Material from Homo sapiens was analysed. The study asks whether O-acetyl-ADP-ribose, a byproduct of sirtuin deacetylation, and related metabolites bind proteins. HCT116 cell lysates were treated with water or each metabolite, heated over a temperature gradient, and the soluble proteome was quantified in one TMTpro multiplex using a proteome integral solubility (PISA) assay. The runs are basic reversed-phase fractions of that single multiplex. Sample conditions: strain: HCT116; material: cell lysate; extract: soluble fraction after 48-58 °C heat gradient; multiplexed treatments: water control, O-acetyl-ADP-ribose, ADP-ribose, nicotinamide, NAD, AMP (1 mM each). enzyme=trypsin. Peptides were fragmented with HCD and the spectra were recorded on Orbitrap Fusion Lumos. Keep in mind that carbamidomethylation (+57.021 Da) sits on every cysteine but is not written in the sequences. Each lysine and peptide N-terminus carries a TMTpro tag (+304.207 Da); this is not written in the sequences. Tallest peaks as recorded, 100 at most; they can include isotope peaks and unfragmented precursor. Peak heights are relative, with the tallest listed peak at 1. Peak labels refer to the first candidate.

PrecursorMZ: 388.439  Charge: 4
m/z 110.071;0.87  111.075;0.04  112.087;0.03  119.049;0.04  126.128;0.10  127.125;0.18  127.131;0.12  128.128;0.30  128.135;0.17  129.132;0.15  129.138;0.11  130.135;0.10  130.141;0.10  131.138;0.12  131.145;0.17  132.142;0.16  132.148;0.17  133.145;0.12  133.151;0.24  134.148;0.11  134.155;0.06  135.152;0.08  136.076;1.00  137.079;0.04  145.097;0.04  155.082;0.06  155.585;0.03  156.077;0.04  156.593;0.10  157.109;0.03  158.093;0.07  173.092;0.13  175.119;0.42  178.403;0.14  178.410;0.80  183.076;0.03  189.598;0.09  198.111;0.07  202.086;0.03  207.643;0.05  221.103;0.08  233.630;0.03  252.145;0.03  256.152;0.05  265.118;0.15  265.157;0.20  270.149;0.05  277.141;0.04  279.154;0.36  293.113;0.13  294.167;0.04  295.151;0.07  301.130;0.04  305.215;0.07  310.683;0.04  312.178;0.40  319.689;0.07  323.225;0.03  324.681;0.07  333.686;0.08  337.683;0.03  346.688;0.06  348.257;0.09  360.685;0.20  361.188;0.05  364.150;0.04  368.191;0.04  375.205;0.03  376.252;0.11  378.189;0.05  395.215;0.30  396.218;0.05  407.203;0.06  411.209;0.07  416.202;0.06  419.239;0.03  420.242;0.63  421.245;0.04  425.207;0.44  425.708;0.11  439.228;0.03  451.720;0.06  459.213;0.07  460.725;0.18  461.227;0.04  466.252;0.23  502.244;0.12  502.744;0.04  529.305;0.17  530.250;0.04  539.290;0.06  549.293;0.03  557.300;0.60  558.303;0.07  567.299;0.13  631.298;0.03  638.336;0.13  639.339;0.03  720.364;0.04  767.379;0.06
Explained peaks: 175.119 y1 +R, 312.178 y2 +H, 156.593 y2 2+, 459.213 y3 +M[Oxidation], 530.250 y4 +A, 631.298 y5 +T, 420.242 b1 +D, 557.300 b2 +H, 279.154 b2 2+, 720.364 b3 +Y, 360.685 b3 2+, 425.207 b4 2+ +E, 460.725 b5 2+ +A, 157.109 y1-H2O, 158.093 y1-NH3, 294.167 y2-H2O, 295.151 y2-NH3, 395.215 y3-CH4SO, 466.252 y4-CH4SO, 567.299 y5-CH4SO, 638.336 y6-CH4SO, 767.379 y7-CH4SO, 539.290 b2-H2O, 270.149 b2-H2O 2+, 416.202 b4-H2O 2+, 451.720 b5-H2O 2+, 502.244 b6-H2O 2+, 529.305 a2, 145.097 AT-CO internal, 155.082 AT-H2O internal, 173.092 AT internal, 265.118 YE-CO internal, 293.113 YE internal, 301.130 HY internal, 364.150 YEA internal, 110.071 immonium H, 112.087 immonium R-NH3, 136.076 immonium Y, 305.215 whole tag, 126.128 tag reporter, 127.125 tag reporter, 127.131 tag reporter, 128.128 tag reporter, 128.135 tag reporter, 129.132 tag reporter, 129.138 tag reporter, 130.135 tag reporter, 130.141 tag reporter, 131.138 tag reporter, 131.145 tag reporter, 132.142 tag reporter, 132.148 tag reporter, 133.145 tag reporter, 133.151 tag reporter, 134.148 tag reporter, 134.155 tag reporter, 135.152 tag reporter, 111.075 immonium H 13C, 137.079 immonium Y 13C, 361.188 b3 2+ 13C, 396.218 y3-CH4SO 13C, 421.245 b1 13C, 425.708 b4 2+ 13C, 461.227 b5 2+ 13C, 502.744 b6-H2O 2+ 13C, 558.303 b2 13C, 639.339 y6-CH4SO 13C
Sequences that fit:
1. DHYEATAM[Oxidation]HR, very strong, 99%
Chemical formula: C59[13C]7H100N18[15N]2O21S
Intensity explained: 80%
Backbone bonds with an ion: 9 of 9
Species: Homo sapiens